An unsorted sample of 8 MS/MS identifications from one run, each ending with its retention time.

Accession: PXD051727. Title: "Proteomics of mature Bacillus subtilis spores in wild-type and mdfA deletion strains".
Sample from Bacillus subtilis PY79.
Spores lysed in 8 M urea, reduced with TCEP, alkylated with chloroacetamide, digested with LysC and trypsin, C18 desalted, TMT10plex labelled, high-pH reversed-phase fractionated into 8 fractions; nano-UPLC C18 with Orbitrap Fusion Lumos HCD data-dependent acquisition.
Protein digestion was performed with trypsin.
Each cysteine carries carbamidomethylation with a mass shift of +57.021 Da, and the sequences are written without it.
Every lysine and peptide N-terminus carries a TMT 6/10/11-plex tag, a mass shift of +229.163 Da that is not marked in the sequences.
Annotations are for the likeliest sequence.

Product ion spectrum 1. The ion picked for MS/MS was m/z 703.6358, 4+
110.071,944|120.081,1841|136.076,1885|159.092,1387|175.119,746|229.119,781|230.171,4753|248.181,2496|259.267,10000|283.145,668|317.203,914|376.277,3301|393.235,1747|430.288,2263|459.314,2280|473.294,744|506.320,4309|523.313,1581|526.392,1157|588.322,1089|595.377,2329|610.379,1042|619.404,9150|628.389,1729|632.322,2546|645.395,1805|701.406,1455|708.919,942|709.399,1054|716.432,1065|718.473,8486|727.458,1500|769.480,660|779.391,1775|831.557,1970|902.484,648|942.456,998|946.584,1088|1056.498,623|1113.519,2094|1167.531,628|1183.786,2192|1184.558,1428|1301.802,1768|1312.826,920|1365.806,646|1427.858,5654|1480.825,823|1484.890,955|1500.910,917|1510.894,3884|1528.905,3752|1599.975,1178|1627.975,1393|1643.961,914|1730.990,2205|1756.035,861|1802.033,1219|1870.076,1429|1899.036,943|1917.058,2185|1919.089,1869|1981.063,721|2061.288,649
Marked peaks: 175.119 = y1, 632.322 = y4, 779.391 = y5, 942.456 = y6, 1056.498 = y7, 1113.519 = y8, 1184.558 = y9, 317.203 = b1, 430.288 = b2, 628.389 = b4, 727.458 = b5, 1183.786 = b7, 1312.826 = b8, 1427.858 = b9, 1528.905 = b10, 1627.975 = b11, 1756.035 = b13, 1870.076 = b14, 1167.531 = y9-NH3, 610.379 = b4-H2O, 1510.894 = b10-H2O, 1500.910 = a10, 1599.975 = a11, 701.406 = int(VKED), 120.081 = F immonium, 136.076 = Y immonium, 230.171 = cleaved tag
Hits:
  SLPTVVKEDTVAGNYFYFFR (confidence 0.99)
tR = 98.4 min

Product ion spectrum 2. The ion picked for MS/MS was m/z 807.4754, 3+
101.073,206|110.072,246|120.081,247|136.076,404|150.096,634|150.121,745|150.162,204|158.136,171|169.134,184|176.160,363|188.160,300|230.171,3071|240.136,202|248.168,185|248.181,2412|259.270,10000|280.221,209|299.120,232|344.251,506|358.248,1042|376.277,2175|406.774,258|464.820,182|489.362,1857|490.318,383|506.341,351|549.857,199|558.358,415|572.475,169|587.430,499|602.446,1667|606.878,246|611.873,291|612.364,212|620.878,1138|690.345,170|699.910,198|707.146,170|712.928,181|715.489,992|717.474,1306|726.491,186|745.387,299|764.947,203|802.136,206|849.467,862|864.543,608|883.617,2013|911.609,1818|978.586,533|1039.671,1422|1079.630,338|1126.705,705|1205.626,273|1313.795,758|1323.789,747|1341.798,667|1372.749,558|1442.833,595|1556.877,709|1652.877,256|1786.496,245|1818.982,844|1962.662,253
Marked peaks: 376.277 = y1, 489.362 = y2, 602.446 = y3, 717.474 = y4, 864.543 = y5, 978.586 = y6, 1079.630 = y7, 587.430 = b1, 715.489 = b2, 358.248 = b2^2+, 406.774 = b3^2+, 911.609 = b4, 1039.671 = b5, 1126.705 = b6, 620.878 = b7^2+, 1341.798 = b8, 1442.833 = b9, 1556.877 = b10, 1818.982 = b12, 611.873 = b7-H2O^2+, 612.364 = b7-NH3^2+, 1323.789 = b8-H2O, 883.617 = a4, 1313.795 = a8, 101.073 = Q immonium, 120.081 = F immonium, 230.171 = cleaved tag
Hits:
  KQPVQSNTTNFDILK (confidence 0.99)
tR = 61.6 min

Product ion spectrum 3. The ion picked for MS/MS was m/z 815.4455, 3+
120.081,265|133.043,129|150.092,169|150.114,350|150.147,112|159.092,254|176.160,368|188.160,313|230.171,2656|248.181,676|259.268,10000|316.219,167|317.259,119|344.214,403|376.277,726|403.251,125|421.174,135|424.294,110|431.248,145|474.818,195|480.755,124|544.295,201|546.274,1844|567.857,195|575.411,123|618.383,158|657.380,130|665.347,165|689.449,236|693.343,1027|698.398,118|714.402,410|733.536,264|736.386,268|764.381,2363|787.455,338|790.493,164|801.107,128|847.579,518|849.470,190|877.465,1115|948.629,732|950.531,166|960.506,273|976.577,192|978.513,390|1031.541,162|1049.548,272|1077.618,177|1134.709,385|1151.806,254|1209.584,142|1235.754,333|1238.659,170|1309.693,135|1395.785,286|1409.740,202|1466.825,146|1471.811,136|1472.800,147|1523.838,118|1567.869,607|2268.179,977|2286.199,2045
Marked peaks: 376.277 = y1, 733.536 = y2, 847.579 = y3, 424.294 = y3^2+, 948.629 = y4, 474.818 = y4^2+, 1134.709 = y5, 567.857 = y5^2+, 1235.754 = y6, 618.383 = y6^2+, 1395.785 = y7, 698.398 = y7^2+, 1466.825 = y8, 1567.869 = y9, 344.214 = b1, 431.248 = b2, 546.274 = b3, 693.343 = b4, 764.381 = b5, 877.465 = b6, 978.513 = b7, 1049.548 = b8, 1209.584 = b9, 960.506 = b7-H2O, 1031.541 = b8-H2O, 316.219 = a1, 403.251 = a2, 665.347 = a4, 736.386 = a5, 849.470 = a6, 421.174 = int(SDFA), 120.081 = F immonium, 133.043 = C(cam) immonium, 159.092 = W immonium, 230.171 = cleaved tag
Hits:
  NSDFAITACTWTNKK (confidence 0.99)
tR = 64.9 min

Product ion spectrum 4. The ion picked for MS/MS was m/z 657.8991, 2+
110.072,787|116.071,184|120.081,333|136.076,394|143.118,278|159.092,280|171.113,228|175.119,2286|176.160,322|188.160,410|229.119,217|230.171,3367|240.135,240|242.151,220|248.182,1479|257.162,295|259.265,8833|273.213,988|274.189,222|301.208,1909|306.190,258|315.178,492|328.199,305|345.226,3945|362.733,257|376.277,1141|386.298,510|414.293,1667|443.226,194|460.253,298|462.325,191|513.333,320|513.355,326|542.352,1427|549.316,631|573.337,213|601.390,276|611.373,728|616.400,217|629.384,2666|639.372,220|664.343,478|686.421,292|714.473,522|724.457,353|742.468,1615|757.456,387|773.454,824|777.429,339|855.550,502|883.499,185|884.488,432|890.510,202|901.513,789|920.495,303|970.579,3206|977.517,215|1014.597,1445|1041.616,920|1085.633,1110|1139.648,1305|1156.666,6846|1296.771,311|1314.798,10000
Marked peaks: 175.119 = y1, 274.189 = y2, 345.226 = y3, 460.253 = y4, 573.337 = y5, 686.421 = y6, 773.454 = y7, 901.513 = y8, 1014.597 = y9, 301.208 = b1, 414.293 = b2, 542.352 = b3, 629.384 = b4, 742.468 = b5, 855.550 = b6, 970.579 = b7, 1041.616 = b8, 257.162 = y2-NH3, 328.199 = y3-NH3, 443.226 = y4-NH3, 883.499 = y8-H2O, 884.488 = y8-NH3, 611.373 = b4-H2O, 724.457 = b5-H2O, 273.213 = a1, 386.298 = a2, 601.390 = a4, 714.473 = a5, 1314.798 = p, 230.171 = cleaved tag
Hits:
  ALQSILDAVR (confidence 0.99)
tR = 84.8 min

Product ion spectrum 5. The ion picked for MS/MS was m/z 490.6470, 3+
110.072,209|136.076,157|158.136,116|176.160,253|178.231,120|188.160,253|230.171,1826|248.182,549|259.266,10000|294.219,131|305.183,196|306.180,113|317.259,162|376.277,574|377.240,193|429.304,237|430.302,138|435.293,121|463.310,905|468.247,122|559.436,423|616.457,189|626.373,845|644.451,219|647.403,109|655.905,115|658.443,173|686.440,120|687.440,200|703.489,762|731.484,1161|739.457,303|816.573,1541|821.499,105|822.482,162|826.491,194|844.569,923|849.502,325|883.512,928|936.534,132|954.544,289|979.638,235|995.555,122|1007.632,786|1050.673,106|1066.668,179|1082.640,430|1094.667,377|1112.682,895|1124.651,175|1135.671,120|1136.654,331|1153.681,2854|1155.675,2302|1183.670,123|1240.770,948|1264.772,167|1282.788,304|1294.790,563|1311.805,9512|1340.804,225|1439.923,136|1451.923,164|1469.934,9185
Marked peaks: 376.277 = y1, 463.310 = y2, 626.373 = y3, 739.457 = y4, 826.491 = y5, 883.512 = y6, 294.219 = b1^2+, 644.451 = b2, 731.484 = b3, 844.569 = b4, 1007.632 = b5, 1094.667 = b6, 559.436 = a1, 616.457 = a2, 703.489 = a3, 816.573 = a4, 979.638 = a5, 1066.668 = a6, 1469.934 = p, 136.076 = Y immonium, 230.171 = cleaved tag
Hits:
  KGSLYSK (confidence 0.99)
tR = 35.7 min

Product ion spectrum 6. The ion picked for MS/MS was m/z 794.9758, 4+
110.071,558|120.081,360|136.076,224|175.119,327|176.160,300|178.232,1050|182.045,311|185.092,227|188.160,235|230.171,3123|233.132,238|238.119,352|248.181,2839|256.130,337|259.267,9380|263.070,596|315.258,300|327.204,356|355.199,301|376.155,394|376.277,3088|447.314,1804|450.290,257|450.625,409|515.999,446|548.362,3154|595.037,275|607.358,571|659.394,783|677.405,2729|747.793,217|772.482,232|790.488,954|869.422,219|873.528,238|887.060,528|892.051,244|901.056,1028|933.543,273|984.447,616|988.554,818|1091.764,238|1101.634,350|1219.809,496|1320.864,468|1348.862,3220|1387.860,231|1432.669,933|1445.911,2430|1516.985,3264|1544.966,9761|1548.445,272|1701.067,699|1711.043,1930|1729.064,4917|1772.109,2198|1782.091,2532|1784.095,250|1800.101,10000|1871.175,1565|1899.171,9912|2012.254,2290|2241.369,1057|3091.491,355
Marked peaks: 376.277 = y1, 447.314 = y2, 548.362 = y3, 677.405 = y4, 790.488 = y5, 1091.764 = b3, 1219.809 = b4, 1348.862 = b5, 450.290 = b5^3+, 1445.911 = b6, 1544.966 = b7, 1729.064 = b9, 1800.101 = b10, 1899.171 = b11, 2012.254 = b12, 659.394 = y4-H2O, 772.482 = y5-H2O, 873.528 = y6-CH4SO, 988.554 = y7-CH4SO, 1101.634 = y8-CH4SO, 1711.043 = b9-H2O, 1782.091 = b10-H2O, 1320.864 = a5, 1516.985 = a7, 1701.067 = a9, 1772.109 = a10, 1871.175 = a11, 185.092 = int(PS), 238.119 = int(PSA-H2O), 256.130 = int(PSA), 263.070 = int(DM(+15.99)), 355.199 = int(VPSA), 376.155 = int(LDM(+15.99)), 120.081 = F immonium, 230.171 = cleaved tag, 450.625 = b5^3+ iso1
Hits:
  KFKQEPVPSAVILDM(+15.99)LETAK (confidence 0.99)
tR = 83.2 min

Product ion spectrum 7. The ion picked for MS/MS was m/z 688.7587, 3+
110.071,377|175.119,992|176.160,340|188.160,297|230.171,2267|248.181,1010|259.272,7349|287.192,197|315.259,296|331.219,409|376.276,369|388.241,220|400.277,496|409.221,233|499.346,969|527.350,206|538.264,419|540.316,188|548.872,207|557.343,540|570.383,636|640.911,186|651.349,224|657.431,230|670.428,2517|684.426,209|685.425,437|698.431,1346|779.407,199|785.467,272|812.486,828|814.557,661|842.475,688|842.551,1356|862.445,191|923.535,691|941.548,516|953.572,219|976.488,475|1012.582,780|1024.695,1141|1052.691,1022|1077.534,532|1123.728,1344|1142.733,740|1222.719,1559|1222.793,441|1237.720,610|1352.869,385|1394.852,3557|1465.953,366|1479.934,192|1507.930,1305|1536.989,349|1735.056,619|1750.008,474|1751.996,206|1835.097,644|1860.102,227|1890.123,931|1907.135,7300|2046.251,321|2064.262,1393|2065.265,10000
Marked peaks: 175.119 = y1, 557.343 = y5, 670.428 = y6, 842.475 = y8, 941.548 = y9, 1012.582 = y10, 1222.719 = y12, 331.219 = b1, 388.241 = b2, 842.551 = b4, 1052.691 = b6, 1123.728 = b7, 1222.793 = b8, 1394.852 = b10, 1507.930 = b11, 540.316 = y5-NH3, 923.535 = y9-H2O, 814.557 = a4, 1024.695 = a6, 1479.934 = a11, 2064.262 = p, 230.171 = cleaved tag
Hits:
  TGPKPIAVGDLPVSVR (confidence 0.99)
Probable co-eluting peptide: IQNSIKPLLAPQER [z=3] - 1142.733 = b6, 1352.869 = b8, 1465.953 = b9, 1536.989 = b10
tR = 65.6 min

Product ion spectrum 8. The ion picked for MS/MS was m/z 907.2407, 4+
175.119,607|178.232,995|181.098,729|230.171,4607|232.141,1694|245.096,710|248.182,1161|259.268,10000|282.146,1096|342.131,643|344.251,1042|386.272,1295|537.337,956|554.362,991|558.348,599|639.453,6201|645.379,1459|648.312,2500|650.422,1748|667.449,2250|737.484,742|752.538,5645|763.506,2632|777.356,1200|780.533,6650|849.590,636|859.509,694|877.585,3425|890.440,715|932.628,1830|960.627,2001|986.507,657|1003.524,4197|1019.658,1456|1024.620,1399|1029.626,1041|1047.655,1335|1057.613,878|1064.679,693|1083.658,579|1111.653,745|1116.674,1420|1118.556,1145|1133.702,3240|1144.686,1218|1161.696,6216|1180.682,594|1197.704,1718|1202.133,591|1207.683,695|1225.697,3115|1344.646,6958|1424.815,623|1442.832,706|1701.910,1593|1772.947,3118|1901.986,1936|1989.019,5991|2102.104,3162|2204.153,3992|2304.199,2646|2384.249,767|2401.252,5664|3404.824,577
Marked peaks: 175.119 = y1, 232.141 = y2, 181.098 = y3^2+, 648.312 = y5, 777.356 = y6, 890.440 = y7, 1003.524 = y8, 1118.556 = y9, 1344.646 = y11, 1701.910 = y12, 1772.947 = y13, 1901.986 = y14, 1989.019 = y15, 2102.104 = y16, 2304.199 = y18, 2401.252 = y19, 386.272 = b1, 554.362 = b3, 667.449 = b4, 780.533 = b5, 877.585 = b6, 1024.620 = b7, 1111.653 = b8, 1225.697 = b9, 537.337 = b3-NH3, 650.422 = b4-NH3, 763.506 = b5-NH3, 960.627 = b7-CH4SO, 1047.655 = b8-CH4SO, 1161.696 = b9-CH4SO, 1207.683 = b9-H2O, 639.453 = a4, 752.538 = a5, 849.590 = a6, 1083.658 = a8, 1197.704 = a9, 245.096 = int(PM(+15.99)), 342.131 = int(PED), 558.348 = int(EAK), 645.379 = int(SEAK), 230.171 = cleaved tag
Hits:
  RPAILPM(+15.99)SNPTTLSEAKPEDLIEWTEGR (confidence 0.99)
tR = 84.0 min